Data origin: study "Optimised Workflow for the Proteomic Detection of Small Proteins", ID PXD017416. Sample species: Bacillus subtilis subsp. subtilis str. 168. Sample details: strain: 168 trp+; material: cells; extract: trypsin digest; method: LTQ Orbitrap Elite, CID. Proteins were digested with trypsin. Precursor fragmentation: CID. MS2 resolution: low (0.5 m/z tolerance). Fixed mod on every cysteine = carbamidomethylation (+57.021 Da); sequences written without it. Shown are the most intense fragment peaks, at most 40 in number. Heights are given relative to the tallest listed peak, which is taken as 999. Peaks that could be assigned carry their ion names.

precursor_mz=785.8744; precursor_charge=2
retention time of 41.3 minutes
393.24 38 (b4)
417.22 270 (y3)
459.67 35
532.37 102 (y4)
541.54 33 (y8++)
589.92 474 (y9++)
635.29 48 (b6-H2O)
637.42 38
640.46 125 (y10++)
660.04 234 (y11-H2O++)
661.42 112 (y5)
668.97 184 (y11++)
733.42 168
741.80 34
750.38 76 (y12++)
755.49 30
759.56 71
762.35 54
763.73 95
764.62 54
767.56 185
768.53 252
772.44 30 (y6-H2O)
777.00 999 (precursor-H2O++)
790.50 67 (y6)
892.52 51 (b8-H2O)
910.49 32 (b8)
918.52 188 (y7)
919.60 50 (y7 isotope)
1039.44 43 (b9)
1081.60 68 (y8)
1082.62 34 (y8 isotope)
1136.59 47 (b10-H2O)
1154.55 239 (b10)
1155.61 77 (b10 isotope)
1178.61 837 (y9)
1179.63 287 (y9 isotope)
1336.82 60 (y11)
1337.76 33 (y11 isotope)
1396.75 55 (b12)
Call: AYGTPYKEEDIER (confidence 99%)
Calculated monoisotopic mass: 1569.7311 Da
Intensity explained: 83%
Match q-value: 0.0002
Measured neutral mass: 1569.734 Da
Residues the ladder does not order: I11-E12